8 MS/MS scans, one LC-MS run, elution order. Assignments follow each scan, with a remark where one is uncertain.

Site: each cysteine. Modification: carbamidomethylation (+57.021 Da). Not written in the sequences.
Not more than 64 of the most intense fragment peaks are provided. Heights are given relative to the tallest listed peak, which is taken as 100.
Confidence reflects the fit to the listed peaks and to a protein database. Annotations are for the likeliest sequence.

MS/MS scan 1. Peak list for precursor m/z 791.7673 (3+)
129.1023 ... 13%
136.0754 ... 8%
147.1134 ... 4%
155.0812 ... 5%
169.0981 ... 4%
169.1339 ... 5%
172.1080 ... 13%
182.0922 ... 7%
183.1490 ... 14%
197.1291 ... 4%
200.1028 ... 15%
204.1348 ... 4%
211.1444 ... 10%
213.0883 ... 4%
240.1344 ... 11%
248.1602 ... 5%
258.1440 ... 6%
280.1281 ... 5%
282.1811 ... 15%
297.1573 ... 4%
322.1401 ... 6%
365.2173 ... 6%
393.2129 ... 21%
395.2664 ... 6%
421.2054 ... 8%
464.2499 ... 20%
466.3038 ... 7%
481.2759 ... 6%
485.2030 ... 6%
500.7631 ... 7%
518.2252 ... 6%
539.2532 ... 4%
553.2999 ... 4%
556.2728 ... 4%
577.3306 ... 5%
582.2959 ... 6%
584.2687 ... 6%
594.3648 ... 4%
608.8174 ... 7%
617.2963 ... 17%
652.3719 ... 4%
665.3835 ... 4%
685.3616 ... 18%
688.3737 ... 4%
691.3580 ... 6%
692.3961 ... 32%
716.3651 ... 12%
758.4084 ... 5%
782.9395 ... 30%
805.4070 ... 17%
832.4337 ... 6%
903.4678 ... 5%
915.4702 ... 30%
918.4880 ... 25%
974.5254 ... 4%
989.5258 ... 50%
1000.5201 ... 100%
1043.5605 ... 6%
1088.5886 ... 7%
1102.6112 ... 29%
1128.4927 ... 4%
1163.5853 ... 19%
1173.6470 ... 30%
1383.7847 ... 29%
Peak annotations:
y8 915.4702
b12++ 608.8174
y20++ 1088.5886
y9 1043.5605
a2 169.1339
y21+++ 758.4084
b2 197.1291
Call: VPDGPLTSHLQAIKPGDQVLMR isolated at M+1, probability 60%

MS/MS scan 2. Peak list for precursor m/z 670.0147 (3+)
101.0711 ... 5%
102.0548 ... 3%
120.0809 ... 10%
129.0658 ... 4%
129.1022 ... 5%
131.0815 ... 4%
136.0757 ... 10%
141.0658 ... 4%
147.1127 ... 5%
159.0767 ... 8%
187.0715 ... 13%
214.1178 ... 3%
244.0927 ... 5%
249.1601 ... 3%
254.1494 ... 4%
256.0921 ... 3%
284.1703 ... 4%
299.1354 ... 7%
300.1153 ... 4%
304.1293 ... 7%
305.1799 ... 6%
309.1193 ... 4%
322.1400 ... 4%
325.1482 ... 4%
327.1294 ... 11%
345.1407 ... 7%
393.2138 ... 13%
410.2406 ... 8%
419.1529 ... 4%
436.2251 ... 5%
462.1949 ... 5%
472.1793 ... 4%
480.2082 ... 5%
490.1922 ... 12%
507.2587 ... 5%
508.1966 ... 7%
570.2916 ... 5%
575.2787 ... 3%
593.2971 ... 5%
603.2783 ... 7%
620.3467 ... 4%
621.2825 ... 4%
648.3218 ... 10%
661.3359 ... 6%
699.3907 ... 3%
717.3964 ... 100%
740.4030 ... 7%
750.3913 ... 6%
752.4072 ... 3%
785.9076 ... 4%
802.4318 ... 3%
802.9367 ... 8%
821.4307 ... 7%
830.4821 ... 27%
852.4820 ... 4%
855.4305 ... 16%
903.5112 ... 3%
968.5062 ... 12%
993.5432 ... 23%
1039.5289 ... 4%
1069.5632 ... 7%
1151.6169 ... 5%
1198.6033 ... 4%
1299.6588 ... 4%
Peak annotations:
y8 855.4305
y9 968.5062
y10 1069.5632
y7 740.4030
y5 570.2916
y1 147.1127
y1-H2O 129.1022
y11 1198.6033
y15++ 785.9076
y2 284.1703
y12 1299.6588
b3 325.1482
b2 214.1178
immonium E 102.0548
Call: VNQ[-17.0265]IGTLTETLDAVNTAHK, probability 30% or VN[-17.0265]QIGTLTETLDAVNTAHK, probability 5%
Too few site-determining ions to place the modification firmly.

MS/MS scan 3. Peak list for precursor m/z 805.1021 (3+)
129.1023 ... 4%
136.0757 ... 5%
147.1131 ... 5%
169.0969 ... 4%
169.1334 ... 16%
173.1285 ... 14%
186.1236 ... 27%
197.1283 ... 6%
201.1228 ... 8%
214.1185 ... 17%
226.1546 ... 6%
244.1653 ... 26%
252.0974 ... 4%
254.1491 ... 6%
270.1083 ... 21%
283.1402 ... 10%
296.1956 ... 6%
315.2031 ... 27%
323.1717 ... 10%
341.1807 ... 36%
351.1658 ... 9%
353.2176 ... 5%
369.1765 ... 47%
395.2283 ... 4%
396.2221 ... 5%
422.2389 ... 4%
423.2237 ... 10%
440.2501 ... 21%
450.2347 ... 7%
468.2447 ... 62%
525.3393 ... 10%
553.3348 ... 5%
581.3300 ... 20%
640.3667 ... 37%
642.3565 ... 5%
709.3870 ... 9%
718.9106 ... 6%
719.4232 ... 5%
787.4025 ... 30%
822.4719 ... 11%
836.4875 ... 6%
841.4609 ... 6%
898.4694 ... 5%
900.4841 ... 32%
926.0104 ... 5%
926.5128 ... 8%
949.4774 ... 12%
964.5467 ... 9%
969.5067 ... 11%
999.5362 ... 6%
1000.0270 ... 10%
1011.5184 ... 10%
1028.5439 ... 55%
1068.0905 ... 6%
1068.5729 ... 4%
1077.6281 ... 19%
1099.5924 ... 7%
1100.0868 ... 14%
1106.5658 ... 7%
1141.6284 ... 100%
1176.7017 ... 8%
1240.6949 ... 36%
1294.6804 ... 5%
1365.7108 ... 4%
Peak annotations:
a2 186.1236
b2 214.1185
y22++ 13C 1100.0868
y5 525.3393
b3-H2O 283.1402
y19++ 13C 926.5128
y22++ 1099.5924
y20++ 999.5362
y1 147.1131
b4-H2O 396.2221
y19++ 926.0104
y1-H2O 129.1023
Call: NVSIM[+15.9949]GIEGARPSILGSGMPPALK isolated at M+2, probability 30% or NVSIMGIEGARPSILGSGM[+15.9949]PPALK isolated at M+2, probability 30%
Too few site-determining ions to place the modification firmly.

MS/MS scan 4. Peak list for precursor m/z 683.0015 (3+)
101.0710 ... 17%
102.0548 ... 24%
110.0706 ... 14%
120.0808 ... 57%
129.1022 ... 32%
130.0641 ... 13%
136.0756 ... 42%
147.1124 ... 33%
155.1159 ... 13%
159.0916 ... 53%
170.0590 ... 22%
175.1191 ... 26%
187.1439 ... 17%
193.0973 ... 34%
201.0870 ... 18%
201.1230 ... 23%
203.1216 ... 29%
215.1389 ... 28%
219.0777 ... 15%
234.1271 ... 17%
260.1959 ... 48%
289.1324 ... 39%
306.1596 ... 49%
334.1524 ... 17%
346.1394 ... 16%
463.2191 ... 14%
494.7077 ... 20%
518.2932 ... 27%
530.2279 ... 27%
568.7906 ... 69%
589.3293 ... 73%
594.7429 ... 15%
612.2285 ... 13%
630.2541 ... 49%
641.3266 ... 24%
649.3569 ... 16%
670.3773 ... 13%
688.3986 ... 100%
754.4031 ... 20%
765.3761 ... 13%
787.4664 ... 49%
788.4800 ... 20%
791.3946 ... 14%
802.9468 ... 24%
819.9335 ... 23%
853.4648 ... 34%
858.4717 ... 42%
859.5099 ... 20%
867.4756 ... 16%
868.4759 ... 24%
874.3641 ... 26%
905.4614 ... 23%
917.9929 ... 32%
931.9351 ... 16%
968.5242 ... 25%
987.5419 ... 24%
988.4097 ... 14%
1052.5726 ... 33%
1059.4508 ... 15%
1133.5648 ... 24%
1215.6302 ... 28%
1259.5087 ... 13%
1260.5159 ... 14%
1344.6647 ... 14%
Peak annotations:
y6 688.3986
y5 589.3293
immonium F 120.0808
b5 630.2541
y7 787.4664
y4 518.2932
b9++ 530.2279
y1 175.1191
b7 874.3641
immonium E 102.0548
y9 987.5419
b8++ 494.7077
b9 1059.4508
b10++ 594.7429
immonium H 110.0706
b11 13C 1260.5159
b8 988.4097
b11 1259.5087
y6-H2O 670.3773
Call: FHDETPFNAEAVVATIER isolated at M+1, probability 99%

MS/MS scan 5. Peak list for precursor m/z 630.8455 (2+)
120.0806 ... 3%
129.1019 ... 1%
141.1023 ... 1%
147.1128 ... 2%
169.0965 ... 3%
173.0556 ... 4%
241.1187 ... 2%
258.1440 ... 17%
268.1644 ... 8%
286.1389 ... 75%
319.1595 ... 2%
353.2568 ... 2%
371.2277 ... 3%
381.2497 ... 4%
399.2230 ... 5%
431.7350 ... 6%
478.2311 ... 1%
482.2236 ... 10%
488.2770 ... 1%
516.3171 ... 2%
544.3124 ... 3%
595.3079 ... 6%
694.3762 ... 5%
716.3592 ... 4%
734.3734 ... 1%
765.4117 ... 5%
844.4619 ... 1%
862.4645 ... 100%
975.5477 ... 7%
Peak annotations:
y8 862.4645
b3 286.1389
a3 258.1440
y4 482.2236
int(PAV) 268.1644
y9 975.5477
y5 595.3079
y8++ 431.7350
y6 694.3762
y7 765.4117
b4 399.2230
int(GLIP) 381.2497
b2 173.0556
int(PAVIY) 544.3124
int(PA) 169.0965
a4 371.2277
y3 319.1595
y1 147.1128
y9++ 488.2770
y8-H2O 844.4619
int(PA-CO) 141.1023
y1-H2O 129.1019
Call: N[+0.9840]GLIPAVIYGDK, probability 98%

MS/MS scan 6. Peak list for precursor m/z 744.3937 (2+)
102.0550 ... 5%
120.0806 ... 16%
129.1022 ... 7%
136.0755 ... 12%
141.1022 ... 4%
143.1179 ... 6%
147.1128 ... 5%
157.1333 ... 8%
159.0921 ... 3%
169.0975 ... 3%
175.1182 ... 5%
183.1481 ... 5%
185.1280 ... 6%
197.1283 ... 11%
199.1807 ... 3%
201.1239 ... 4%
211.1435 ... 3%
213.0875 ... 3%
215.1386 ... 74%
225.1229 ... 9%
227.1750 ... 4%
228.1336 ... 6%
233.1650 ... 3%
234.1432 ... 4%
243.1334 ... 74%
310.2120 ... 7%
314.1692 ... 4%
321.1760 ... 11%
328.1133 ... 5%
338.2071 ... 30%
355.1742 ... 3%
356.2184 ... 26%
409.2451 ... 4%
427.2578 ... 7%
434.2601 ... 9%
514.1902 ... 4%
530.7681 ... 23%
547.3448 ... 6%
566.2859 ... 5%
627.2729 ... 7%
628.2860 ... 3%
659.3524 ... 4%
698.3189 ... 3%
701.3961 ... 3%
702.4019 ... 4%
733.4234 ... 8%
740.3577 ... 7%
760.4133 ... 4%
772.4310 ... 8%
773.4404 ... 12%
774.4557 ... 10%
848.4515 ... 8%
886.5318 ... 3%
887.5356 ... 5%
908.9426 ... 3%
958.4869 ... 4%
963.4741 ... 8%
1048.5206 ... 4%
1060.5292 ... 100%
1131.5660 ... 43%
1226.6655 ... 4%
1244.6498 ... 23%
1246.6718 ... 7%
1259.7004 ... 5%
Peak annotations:
y9 1060.5292
b2 243.1334
a2 215.1386
y10 1131.5660
b3-H2O 338.2071
b3 356.2184
y9++ 530.7681
y11 1244.6498
y3 321.1760
b2-H2O 225.1229
y4 434.2601
y8 963.4741
int(IA-CO) 157.1333
y6 733.4234
y7 848.4515
b4 427.2578
y1-H2O 129.1022
int(PDDWL) 627.2729
int(PDDWLL) 740.3577
y5 547.3448
int(IA) 185.1280
y10++ 566.2859
int(PDD) 328.1133
y1 147.1128
a1 102.0550
y2 234.1432
int(PDDW) 514.1902
b4-H2O 409.2451
int(LS) 201.1239
int(II) 227.1750
int(AP-CO) 141.1022
int(PD) 213.0875
immonium W 159.0921
int(AP) 169.0975
int(II-CO) 199.1807
Call: EIIAPDDWLLSSK isolated at M+1, probability 99%

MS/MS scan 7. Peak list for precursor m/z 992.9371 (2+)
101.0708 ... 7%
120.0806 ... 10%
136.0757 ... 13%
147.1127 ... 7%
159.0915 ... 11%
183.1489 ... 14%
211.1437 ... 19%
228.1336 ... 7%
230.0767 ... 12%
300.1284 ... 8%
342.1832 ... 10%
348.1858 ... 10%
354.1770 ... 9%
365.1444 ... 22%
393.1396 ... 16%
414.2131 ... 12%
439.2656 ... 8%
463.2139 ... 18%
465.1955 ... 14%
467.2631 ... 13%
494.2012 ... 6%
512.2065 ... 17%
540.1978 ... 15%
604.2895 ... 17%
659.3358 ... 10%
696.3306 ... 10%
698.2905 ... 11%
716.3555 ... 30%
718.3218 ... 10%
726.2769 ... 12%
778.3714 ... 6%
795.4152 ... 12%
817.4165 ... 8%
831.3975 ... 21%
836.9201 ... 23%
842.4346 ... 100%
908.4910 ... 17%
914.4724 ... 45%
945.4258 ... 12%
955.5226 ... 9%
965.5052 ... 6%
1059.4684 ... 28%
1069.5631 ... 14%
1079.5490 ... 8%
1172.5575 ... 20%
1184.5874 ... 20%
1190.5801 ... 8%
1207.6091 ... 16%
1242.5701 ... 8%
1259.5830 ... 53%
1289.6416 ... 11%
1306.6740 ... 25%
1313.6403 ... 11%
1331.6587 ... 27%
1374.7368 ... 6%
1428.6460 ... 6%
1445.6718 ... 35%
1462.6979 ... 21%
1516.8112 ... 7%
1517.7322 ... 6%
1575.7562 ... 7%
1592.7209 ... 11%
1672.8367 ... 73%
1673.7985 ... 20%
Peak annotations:
y12 1259.5830
y13 1445.6718
y7 716.3555
y10 1059.4684
a4 365.1444
y11 1172.5575
y4 463.2139
b4 393.1396
immonium Y 136.0757
y9 945.4258
b3 230.0767
y14 1592.7209
immonium W 159.0915
y3 348.1858
immonium F 120.0806
y6 659.3358
y1 147.1127
y13-NH3 1428.6460
Call: N[+0.9840]GGYFWSLNNDGPVDSNK, probability 98%

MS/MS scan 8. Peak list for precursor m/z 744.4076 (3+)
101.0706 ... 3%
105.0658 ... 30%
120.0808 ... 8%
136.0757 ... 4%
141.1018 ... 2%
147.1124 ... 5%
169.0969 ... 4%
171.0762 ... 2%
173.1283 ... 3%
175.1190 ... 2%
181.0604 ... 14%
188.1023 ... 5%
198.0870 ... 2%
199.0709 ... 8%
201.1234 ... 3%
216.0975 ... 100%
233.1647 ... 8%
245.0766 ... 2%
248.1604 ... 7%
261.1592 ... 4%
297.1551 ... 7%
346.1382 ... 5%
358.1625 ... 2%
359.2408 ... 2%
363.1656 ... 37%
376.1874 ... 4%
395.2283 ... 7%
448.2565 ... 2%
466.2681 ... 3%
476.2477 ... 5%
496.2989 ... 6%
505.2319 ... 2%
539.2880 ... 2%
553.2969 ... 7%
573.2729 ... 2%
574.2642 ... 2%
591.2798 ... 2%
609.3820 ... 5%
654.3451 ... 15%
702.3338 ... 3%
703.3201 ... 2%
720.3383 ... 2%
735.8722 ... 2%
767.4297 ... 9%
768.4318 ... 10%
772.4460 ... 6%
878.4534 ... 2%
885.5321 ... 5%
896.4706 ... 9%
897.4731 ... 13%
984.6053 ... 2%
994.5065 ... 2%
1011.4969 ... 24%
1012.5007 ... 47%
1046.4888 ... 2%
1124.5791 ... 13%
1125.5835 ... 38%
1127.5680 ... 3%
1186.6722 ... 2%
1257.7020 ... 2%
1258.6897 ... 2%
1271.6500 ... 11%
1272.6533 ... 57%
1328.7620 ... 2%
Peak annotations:
y6 772.4460
y4 496.2989
y7 885.5321
y5 609.3820
immonium Y 136.0757
b2 201.1234
a2 173.1283
immonium Q 101.0706
y1 175.1190
y11 1257.7020
y3 359.2408
y8 984.6053
Call: LSPAQLEYAASDVLYLHALR isolated at M+1, probability 90%

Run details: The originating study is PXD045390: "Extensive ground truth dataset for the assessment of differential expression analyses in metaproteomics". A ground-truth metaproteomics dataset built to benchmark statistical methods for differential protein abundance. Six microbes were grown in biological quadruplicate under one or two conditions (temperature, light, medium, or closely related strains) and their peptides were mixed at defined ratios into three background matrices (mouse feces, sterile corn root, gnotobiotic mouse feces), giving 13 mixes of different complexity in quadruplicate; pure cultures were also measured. Enzyme: trypsin. Precursors were fragmented using HCD; instrument: Orbitrap Exploris 480.